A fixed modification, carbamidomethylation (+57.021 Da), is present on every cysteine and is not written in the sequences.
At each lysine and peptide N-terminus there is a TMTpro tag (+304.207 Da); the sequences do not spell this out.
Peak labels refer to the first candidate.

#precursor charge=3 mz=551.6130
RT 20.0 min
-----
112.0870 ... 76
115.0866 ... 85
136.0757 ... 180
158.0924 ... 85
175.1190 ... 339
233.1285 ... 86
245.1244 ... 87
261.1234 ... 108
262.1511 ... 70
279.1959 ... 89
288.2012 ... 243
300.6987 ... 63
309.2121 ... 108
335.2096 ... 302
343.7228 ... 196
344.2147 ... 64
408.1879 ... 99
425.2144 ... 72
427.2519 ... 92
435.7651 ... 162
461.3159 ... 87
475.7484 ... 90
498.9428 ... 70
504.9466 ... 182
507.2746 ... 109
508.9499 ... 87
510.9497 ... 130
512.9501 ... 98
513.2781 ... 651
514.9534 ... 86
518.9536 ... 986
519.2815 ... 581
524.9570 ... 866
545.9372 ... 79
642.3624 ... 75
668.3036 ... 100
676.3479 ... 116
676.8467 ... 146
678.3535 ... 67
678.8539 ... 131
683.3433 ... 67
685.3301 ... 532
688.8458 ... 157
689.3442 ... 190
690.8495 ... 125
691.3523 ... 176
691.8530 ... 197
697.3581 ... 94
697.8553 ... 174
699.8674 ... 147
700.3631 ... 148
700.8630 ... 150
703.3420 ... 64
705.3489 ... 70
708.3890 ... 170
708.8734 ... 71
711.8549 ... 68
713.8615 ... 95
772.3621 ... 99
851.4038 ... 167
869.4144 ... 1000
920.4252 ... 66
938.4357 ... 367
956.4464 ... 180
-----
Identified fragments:
y1 +R 175.12
y2 +S 262.15
y3 +Y 425.21
y5 +PY 685.33
y6 +S 772.36
y7 +P 869.41
b1 +R 461.32
b2++ +R 309.21
y1-NH3 158.09
y2-NH3 245.12
y3-NH3 408.19
y5-NH3 668.30
y7-H2O 851.40
y8-H3PO4 938.44
b2-NH3++ 300.70
b3-H3PO4++ 343.72
b5-H3PO4++ 435.77
b5-H2O++ 475.75
p-H3PO4+++ 518.95
p-NH3+++ 545.94
int PY-CO 233.13
int PY 261.12
imm. R-NH3 112.09
imm. Y 136.08
Rank 1: RRS[Phospho]PSPYYSR
Reliability: very high, 99%
Close rivals: nothing close
Modifications: phosphorylation on S3
Formula: C63[13C]7H111N20[15N]2O22P
Mass error: +0.9 ppm
Bonds covered: 8 of 9

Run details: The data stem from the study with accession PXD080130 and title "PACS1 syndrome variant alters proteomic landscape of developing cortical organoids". Source organism: Homo sapiens. Experimental condition: material: cortical organoids. The enzyme used for digestion was trypsin. The instrument was Orbitrap Fusion Lumos, and the fragmentation method was HCD.